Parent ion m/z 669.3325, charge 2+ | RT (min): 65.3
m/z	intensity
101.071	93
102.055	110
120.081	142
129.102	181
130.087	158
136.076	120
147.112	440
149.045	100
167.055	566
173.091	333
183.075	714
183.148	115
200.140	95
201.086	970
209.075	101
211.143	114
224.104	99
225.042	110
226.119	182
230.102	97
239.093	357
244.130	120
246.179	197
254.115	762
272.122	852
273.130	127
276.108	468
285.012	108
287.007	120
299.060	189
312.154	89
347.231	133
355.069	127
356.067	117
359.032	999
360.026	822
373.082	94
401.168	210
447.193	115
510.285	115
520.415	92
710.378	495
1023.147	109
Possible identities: {"[Formyl]-ATAEQVAEYTVK": 0.90}
Chemical formula: C58H92N14O22
Bonds covered: 8 of 11
Protein: Fructose-bisphosphate aldolase (Tb10.70.1370, Q38B42)
Species: Trypanosoma brucei
Annotation: 147.112: y1; 246.179: y2; 347.231: y3; 510.285: y4; 710.378: y6; 201.086: b2; 272.122: b3; 401.168: b4; 129.102: y1-H2O; 130.087: y1-NH3; 183.075: b2-H2O; 254.115: b3-H2O; 173.091: a2; 244.130: a3; 101.071: imm Q; 102.055: imm E; 136.076: imm Y

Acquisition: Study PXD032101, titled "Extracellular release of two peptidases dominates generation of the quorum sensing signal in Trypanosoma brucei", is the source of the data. Sample origin: Trypanosoma brucei. The study asks which peptidases bloodstream Trypanosoma brucei release, since these generate the oligopeptide quorum-sensing signal that drives stumpy-form differentiation. Proteins released into serum-free medium by slender forms, stumpy forms and stumpy forms 3 h or 6 h into differentiation were analysed in biological triplicate. Candidate peptidases were then tested by inducible overexpression and knockout in mouse infections. Conditions of this sample: material: culture supernatant (released proteins); medium: Creek's Minimal Medium without serum; time: stumpy form; extract: acetone-precipitated protein, in-gel trypsin digest. Digest: trypsin. Instrument of acquisition: Q Exactive.